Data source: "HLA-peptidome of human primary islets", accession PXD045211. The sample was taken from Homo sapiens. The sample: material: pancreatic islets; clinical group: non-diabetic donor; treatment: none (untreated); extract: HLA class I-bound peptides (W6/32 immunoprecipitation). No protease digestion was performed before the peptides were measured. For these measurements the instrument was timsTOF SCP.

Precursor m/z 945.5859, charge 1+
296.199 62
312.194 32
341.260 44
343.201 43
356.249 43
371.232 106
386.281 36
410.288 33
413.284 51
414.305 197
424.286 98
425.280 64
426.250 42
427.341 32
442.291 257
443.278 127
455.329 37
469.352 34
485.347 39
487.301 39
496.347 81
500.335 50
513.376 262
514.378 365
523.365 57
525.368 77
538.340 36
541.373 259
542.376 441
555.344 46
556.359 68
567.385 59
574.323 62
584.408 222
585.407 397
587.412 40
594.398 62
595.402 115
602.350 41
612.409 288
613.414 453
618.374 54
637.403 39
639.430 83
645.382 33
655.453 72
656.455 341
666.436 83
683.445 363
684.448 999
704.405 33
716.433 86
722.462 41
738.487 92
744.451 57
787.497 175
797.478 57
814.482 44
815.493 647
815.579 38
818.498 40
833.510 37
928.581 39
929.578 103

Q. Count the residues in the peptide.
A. 9 residues long.

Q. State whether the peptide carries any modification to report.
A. No, there is none to report.

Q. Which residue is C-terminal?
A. Leucine or isoleucine, i.e. L/I.

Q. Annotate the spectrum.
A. 704.405 y7, 442.291 b4, 541.373 b5 +V, 612.409 b6 +A, 683.445 b7 +A, 814.482 b8 +M, 424.286 b4-H2O, 425.280 b4-NH3, 523.365 b5-H2O, 594.398 b6-H2O, 666.436 b7-NH3, 797.478 b8-NH3, 414.305 a4, 513.376 a5, 584.408 a6, 655.453 a7, 371.232 SLVA internal

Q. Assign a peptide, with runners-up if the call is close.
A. KLSLVAAML (confidence 99%)

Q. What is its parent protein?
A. Endoplasmic reticulum chaperone BiP (HSPA5, P11021), residues 2 to 10.